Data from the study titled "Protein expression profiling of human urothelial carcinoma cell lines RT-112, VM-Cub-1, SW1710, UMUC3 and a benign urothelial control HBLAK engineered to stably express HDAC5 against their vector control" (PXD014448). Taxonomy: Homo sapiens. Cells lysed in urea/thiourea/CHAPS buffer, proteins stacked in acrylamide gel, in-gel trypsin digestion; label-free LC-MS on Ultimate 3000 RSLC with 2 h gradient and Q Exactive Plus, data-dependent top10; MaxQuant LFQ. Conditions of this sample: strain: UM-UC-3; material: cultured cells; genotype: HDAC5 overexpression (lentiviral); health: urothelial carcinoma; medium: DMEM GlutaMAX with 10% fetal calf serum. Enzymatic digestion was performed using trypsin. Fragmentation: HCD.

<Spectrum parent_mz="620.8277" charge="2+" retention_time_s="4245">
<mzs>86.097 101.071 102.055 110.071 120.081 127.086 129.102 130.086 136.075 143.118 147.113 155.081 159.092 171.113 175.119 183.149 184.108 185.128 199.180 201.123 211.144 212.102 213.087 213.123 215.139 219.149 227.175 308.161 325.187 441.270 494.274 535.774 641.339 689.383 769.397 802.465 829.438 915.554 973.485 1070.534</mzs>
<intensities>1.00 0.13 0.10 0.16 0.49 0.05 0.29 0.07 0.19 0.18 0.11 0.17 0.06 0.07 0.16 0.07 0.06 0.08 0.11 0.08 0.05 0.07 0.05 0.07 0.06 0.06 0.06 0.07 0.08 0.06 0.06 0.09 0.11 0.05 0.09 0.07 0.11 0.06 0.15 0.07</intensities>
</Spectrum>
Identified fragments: y1 175.119, y4 494.274, y5 641.339, y6 769.397, y8 973.485, y9 1070.534, y9++ 535.774, b2 171.113, b4 325.187, a2 143.118, immonium Q 101.071, immonium F 120.081
Best hit: VAPGFQFFATR
Conf.: 0.99
Modifications: none
Elemental formula: C60H85N15O14
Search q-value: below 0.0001
Protein match: Midasin (MDN1, Q9NU22)
Measured neutral mass: 1239.641 Da
Order not shown by the fragments: V1-A2, F8-T10